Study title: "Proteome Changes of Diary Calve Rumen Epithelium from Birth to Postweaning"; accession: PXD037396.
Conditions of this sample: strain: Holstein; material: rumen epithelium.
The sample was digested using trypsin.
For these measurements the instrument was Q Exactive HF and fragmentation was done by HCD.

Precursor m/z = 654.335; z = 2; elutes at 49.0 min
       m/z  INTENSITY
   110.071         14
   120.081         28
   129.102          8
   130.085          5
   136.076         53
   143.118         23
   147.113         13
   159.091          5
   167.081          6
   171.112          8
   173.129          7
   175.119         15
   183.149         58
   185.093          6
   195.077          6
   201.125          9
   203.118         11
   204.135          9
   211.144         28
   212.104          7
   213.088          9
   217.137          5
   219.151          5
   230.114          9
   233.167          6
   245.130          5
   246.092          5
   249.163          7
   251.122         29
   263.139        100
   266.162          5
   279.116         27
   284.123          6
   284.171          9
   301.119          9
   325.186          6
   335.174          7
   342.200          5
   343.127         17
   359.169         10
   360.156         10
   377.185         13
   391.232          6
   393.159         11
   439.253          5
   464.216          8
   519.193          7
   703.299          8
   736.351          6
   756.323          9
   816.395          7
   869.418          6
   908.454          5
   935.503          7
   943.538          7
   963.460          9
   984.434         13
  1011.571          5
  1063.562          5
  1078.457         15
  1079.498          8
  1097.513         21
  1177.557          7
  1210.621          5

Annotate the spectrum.
147.11 [y1]; 204.14 [y2]; 335.17 [y3]; 464.22 [y4]; 756.32 [y6]; 869.42 [y7]; 984.43 [y8]; 1097.51 [y9]; 211.14 [b2]; 439.25 [b4]; 129.10 [y1-H2O]; 130.09 [y1-NH3]; 1079.50 [y9-H2O]; 183.15 [a2]; 342.20 [internal-IID]; 136.08 [imm(Y)]

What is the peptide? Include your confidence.
PIIDLYEEMGK
ID confidence: very strong

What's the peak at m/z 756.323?
That peak, m/z 756.323, is y6: the last 6 residues (YEEMGK), charge 1+.

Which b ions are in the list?
b2 and b4.

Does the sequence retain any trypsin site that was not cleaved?
Missed cleavages: none.